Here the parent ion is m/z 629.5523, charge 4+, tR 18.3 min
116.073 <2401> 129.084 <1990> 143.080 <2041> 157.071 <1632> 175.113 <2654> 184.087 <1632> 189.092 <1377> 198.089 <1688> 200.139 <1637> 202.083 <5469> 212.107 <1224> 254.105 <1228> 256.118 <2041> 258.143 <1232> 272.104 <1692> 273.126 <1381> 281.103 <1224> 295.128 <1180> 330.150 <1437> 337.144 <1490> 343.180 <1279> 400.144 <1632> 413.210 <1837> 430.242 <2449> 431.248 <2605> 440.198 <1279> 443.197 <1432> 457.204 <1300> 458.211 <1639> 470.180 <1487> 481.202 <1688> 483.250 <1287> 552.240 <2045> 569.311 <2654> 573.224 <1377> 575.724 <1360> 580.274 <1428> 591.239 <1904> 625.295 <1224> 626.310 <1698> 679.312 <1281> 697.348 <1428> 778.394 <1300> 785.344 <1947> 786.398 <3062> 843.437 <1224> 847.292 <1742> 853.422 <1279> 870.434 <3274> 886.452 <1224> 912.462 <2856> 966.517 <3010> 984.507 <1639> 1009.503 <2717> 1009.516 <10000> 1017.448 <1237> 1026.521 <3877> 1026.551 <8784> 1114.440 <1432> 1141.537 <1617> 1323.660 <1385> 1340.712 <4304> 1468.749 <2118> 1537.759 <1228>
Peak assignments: 430.242 = y4 | 1026.551 = y9 | 1340.712 = y12 | 1468.749 = y14 | 778.394 = y15^2+ | 591.239 = b6 | 413.210 = y4-NH3 | 569.311 = y5-NH3 | 912.462 = y8-NH3 | 1009.516 = y9-NH3 | 1323.660 = y12-NH3 | 573.224 = b6-H2O | 625.295 = precursor-NH3^4+ | 457.204 = internal PSNAS
Candidate peptides: {"STNSNSPSNASGASNIPNTQRPASR": "probable"}
Modifications: none
Chemical formula: C98H163N37O41
Share of listed intensity explained: 32%
Backbone bonds with an ion: 6 of 24
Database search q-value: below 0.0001
From protein: DUF4307 domain-containing protein (Cgl0987, Q8NRQ8)
Neutral mass: 2514.180 Da
Stretches of unproven order: S1-S6, P7-A10, G12-A13, S14-I16, P17-R21, P22-R25

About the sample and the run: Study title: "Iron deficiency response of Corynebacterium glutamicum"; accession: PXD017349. Taxon: Corynebacterium glutamicum ATCC 13032. Proteolysis: trypsin. Instrument: TripleTOF 6600.